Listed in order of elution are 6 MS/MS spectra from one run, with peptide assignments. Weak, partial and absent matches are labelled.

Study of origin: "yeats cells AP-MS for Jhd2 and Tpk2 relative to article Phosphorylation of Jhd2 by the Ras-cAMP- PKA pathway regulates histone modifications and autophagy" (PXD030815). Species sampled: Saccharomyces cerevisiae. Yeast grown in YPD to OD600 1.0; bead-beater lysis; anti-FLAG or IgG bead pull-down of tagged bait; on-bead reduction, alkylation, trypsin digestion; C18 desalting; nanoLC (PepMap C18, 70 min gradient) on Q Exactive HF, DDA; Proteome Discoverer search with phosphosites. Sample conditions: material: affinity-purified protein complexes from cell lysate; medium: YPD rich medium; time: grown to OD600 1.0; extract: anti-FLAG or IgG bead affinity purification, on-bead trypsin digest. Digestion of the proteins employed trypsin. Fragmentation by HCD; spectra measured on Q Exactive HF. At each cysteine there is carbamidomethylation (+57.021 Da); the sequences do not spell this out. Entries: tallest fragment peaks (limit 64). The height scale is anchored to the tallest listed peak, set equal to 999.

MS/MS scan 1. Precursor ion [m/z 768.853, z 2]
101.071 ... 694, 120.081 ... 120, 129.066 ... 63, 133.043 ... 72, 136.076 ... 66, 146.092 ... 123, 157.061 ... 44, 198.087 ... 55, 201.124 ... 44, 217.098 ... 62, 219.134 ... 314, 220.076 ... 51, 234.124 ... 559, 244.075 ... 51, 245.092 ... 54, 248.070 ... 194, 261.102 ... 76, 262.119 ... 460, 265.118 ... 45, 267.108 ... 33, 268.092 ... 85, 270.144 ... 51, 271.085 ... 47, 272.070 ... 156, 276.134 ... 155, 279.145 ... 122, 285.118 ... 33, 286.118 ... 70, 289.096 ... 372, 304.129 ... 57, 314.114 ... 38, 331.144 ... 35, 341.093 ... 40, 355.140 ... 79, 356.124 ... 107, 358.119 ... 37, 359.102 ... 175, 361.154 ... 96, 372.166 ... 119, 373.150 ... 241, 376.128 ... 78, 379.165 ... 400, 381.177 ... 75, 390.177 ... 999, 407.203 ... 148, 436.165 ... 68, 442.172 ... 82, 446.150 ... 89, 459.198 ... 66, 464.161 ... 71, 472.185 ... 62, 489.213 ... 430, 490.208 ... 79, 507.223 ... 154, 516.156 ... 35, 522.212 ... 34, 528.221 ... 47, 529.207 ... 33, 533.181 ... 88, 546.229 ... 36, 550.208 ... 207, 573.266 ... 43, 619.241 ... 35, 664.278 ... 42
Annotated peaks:
265.118 → a2
133.043 → imm(C(cam))
136.076 → imm(Y)
Call: YEGPADDANCIAIK 0.60
Observed mass: 1535.691 Da

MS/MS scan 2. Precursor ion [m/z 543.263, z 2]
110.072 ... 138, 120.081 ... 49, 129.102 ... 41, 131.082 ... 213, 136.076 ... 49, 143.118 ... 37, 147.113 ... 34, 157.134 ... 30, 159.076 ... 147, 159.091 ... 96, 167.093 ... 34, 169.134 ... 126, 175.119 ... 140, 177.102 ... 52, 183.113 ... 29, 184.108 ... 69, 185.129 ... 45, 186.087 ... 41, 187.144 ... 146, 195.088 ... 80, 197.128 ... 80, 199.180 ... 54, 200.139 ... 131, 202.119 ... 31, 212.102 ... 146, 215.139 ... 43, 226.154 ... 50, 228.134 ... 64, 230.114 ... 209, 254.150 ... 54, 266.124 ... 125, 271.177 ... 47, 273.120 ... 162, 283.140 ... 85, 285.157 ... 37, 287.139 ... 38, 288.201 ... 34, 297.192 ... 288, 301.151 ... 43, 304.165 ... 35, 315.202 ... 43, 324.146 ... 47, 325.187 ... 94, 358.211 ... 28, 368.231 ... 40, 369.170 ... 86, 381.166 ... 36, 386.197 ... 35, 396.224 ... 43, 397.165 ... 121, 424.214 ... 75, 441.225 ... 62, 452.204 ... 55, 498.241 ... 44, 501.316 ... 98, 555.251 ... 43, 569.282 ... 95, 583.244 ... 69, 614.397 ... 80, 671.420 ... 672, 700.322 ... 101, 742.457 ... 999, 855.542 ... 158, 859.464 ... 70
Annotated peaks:
304.165 → y2 +WV
441.225 → y3 +H
498.241 → y4 +G
569.282 → y5 +A
700.322 → y6 +M
159.076 → b2 +SA
273.120 → b3 +N
386.197 → b4 +L
369.170 → b4-NH3
131.082 → a2
358.211 → a4
110.072 → imm(H)
159.091 → imm(W)
Call: SANLMAGHWV 0.95
Elemental formula: C48H72N14O13S
Matched intensity: 19%
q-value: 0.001
Species: Saccharomyces cerevisiae
Observed mass: 1084.511 Da
Cleavage: one end was not made by the enzyme
Residues the ladder does not order: S1-A2, W9-V10

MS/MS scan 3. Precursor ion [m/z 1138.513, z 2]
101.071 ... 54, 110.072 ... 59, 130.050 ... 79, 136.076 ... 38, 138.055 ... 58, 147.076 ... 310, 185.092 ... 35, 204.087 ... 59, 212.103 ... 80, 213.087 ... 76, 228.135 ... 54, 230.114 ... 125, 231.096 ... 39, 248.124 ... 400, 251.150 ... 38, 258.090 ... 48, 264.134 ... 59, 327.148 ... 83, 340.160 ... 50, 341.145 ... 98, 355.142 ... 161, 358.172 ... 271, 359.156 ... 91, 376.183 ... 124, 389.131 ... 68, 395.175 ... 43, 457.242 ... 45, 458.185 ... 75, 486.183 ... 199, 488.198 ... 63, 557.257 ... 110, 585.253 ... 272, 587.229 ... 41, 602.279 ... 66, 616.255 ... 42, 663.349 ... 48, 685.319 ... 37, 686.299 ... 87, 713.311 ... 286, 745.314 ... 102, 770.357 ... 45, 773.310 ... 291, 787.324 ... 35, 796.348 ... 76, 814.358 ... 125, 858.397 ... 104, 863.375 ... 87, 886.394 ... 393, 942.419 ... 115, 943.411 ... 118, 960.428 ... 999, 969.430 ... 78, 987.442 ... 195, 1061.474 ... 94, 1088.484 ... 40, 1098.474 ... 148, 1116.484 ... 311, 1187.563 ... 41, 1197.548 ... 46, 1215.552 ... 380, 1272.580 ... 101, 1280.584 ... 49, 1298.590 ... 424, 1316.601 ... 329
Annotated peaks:
147.076 → y1 +Q
248.124 → y2 +T
376.183 → y3 +Q
863.375 → y7
960.428 → y8 +P
1061.474 → y9 +T
773.310 → b6
886.394 → b7 +L
987.442 → b8 +T
1116.484 → b9 +E
1215.552 → b10 +V
1316.601 → b11 +T
130.050 → y1-NH3
230.114 → y2-H2O
231.096 → y2-NH3
358.172 → y3-H2O
359.156 → y3-NH3
457.242 → y4-H2O
942.419 → y8-H2O
969.430 → b8-H2O
1098.474 → b9-H2O
1197.548 → b10-H2O
1298.590 → b11-H2O
745.314 → a6
858.397 → a7
1088.484 → a9
1187.563 → a10
228.135 → internal VQ
251.150 → internal HL
258.090 → internal PC
355.142 → internal PPC
389.131 → internal PCM
486.183 → internal PPCM
488.198 → internal PCMV
585.253 → internal PPCMV
616.255 → internal PCMVQ
713.311 → internal PPCMVQ
101.071 → imm(Q)
110.072 → imm(H)
136.076 → imm(Y)
Call: VYDEEHLTEVTPPCMVQTQ 0.99
Elemental formula: C97H150N24O35S2
Matched intensity: 81%
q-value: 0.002
Species: Saccharomyces cerevisiae
Observed mass: 2275.011 Da
Cleavage: one end was not made by the enzyme
Residues the ladder does not order: V1-H6, P13-V16

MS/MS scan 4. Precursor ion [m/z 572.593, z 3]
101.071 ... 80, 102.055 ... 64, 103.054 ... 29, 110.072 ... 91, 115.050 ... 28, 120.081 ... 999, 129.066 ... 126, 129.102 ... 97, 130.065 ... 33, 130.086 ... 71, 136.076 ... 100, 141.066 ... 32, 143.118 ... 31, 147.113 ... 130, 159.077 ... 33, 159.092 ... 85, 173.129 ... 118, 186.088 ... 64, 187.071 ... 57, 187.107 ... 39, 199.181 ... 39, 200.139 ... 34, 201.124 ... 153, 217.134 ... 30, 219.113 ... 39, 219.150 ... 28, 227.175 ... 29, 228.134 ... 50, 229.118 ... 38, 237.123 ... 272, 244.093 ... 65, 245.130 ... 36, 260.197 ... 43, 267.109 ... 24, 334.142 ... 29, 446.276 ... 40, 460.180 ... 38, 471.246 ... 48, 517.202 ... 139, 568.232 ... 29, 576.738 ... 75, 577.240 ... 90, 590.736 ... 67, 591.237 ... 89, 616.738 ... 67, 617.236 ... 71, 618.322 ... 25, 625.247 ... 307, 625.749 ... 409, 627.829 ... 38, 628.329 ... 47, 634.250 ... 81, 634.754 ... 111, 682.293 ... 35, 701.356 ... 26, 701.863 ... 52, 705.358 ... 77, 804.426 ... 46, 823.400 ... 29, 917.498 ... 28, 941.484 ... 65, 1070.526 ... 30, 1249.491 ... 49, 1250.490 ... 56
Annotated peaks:
237.123 → y2 +FA
460.180 → b8 2+
517.202 → b9 2+ +N
590.736 → b10 2+ +F
634.250 → b11 2+ +S
219.113 → y2-H2O
1249.491 → b11-H2O
625.247 → b11-H2O 2+
187.107 → a2
173.129 → internal SI-CO
201.124 → internal SI
244.093 → internal EN
267.109 → internal HE
102.055 → imm(E)
110.072 → imm(H)
120.081 → imm(F)
591.237 → b10 2+ iso1
625.749 → b11-H2O 2+ iso1
634.754 → b11 2+ iso1
1250.490 → b11-H2O iso1
Call: DVHDGHEENFSIVFA 0.80
Observed mass: 1714.757 Da

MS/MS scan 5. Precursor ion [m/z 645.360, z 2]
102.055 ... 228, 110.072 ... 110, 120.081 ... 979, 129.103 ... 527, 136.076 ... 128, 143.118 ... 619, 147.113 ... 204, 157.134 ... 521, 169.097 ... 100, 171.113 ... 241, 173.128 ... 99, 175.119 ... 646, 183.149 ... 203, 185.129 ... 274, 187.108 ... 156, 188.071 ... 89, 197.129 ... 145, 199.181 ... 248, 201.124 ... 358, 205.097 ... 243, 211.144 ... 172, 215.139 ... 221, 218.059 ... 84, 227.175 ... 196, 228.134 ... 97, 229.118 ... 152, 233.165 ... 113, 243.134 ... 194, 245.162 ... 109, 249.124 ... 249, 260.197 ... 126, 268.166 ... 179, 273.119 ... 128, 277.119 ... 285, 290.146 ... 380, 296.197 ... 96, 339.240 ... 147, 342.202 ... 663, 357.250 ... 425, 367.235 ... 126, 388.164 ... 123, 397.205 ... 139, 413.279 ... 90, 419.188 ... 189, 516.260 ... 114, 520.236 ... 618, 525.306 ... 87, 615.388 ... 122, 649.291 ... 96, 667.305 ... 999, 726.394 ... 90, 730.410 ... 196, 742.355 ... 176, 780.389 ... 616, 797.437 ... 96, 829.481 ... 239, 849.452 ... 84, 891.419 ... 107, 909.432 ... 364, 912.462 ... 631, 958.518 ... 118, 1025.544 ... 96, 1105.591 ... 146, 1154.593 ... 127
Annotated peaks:
147.113 → y1 +K
260.197 → y2 +L
615.388 → y6
730.410 → y7 +D
829.481 → y8 +V
958.518 → y9 +E
1105.591 → y10 +F
185.129 → b2 +AI
129.103 → y1-H2O
413.279 → y4-NH3
157.134 → a2
102.055 → imm(E)
120.081 → imm(F)
Call: AIFEVDANGILK 0.95
Elemental formula: C59H96N14O18
Matched intensity: 24%
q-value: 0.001
Observed mass: 1288.705 Da
Cleavage: one end was not made by the enzyme
Residues the ladder does not order: A1-I2, A7-I10

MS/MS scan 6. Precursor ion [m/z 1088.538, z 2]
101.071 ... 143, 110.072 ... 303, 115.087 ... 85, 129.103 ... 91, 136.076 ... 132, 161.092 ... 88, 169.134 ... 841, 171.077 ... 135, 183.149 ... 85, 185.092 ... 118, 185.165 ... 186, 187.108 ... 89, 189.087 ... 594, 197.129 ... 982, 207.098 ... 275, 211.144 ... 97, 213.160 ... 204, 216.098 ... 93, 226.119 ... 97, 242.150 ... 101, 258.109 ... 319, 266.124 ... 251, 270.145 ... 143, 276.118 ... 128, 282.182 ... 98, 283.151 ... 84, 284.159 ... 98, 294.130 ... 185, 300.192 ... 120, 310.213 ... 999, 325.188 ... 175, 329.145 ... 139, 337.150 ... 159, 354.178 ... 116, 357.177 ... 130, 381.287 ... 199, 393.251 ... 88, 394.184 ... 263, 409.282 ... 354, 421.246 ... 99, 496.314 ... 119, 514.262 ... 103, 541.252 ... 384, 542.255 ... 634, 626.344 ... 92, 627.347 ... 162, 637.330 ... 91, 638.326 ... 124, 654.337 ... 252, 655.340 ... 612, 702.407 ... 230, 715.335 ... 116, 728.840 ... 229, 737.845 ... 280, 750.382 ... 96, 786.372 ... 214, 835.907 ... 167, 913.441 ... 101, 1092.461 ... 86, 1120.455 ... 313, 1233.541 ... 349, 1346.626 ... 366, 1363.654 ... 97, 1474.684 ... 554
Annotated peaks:
207.098 → y2 +TS
294.130 → y3 +S
702.407 → y7
1120.455 → b10
1233.541 → b11 +I
1346.626 → b12 +L
1474.684 → b13 +Q
737.845 → b13 2+
786.372 → b14 2+ +P
835.907 → b15 2+ +V
189.087 → y2-H2O
276.118 → y3-H2O
329.145 → b4-H2O
728.840 → b13-H2O 2+
1092.461 → a10
282.182 → internal LVS-H2O
300.192 → internal LVS
310.213 → internal PVL
325.188 → internal QPV
409.282 → internal PVLV
496.314 → internal PVLVS
101.071 → imm(Q)
110.072 → imm(H)
136.076 → imm(Y)
Call: SGTTNTYEEHILQPVLVSTS 0.90
Elemental formula: C94H150N24O35
Matched intensity: 45%
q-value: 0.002
Species: Saccharomyces cerevisiae
Observed mass: 2175.061 Da
Cleavage: one end was not made by the enzyme
Residues the ladder does not order: S1-H10, L16-V17, T19-S20